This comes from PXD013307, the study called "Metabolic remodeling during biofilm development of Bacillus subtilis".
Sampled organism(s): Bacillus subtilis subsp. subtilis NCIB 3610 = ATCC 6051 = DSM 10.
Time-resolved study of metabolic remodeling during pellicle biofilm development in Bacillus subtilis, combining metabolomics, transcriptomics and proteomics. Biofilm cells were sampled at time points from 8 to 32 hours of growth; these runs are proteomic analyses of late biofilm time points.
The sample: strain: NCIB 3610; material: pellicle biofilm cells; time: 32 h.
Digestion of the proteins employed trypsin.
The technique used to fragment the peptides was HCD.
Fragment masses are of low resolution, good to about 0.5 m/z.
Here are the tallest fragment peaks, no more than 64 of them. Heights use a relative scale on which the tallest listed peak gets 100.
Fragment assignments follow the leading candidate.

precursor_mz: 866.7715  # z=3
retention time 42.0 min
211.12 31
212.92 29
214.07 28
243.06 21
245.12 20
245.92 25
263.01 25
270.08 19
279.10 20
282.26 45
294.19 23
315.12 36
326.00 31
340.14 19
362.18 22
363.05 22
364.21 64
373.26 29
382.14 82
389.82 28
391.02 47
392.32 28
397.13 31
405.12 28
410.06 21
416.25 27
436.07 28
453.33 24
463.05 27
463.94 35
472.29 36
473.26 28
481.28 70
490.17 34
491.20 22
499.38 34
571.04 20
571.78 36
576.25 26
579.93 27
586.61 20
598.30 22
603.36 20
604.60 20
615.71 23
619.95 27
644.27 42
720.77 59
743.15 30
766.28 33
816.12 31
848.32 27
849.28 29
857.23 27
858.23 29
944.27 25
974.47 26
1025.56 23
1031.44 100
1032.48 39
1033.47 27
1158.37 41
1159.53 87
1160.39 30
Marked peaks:
mz,ion
472.29,y3
373.26,y5^2
816.12,y6
974.47,y8
1031.44,y9
1159.53,y10
615.71,y11^2
245.12,b2
382.14,b3
644.27,b5
743.15,b6
857.23,b7
944.27,b8
1158.37,b10
579.93,b10^2
463.05,b4-H2O
481.28,b4 or y13^3
720.77,y13^2 or b13^2
1032.48,y9 isotope
1160.39,y10 isotope
Suggested sequence: EDHVYVNSVDPLAQGGTAWSK(+70.04)VR, probability 85%
Calculated monoisotopic mass: 2597.2874 Da
Error: +2.0 ppm
Bond coverage: 14 of 22
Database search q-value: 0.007
Species: Bacillus subtilis
Observed mass: 2597.293 Da
Residues whose order the peaks leave open: E1-D2, V4-Y5, V9-D10, P11-L12, G16-T17, W19-S20, K21-R23